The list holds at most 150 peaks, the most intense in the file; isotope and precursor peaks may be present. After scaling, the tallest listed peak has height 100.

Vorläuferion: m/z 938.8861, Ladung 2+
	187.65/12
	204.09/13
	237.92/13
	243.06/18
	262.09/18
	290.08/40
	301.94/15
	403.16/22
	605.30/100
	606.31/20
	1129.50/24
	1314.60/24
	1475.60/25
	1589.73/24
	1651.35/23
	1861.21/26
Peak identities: y5 (605.30), y12 (1314.60), b2 +C[Carbamidomethyl]E (290.08), b3 +L (403.16), a2 (262.09), y5 isotope (606.31)
Putative peptide: C[Carbamidomethyl]ELC[Carbamidomethyl]ADGFFGDPFGER
How sure: 0.90
Runners-up: none
Theoretical neutral mass: 1875.7556 Da
Error: +1.1 ppm
Taxon: Mus musculus

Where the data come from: Derived from Mus musculus. Conditions of this sample: strain: 4T1; tumor type: breast cancer; extract: membrane-enriched fraction. Digestion protease: trypsin. Instrument used: Q Exactive. Fragmentation used: HCD.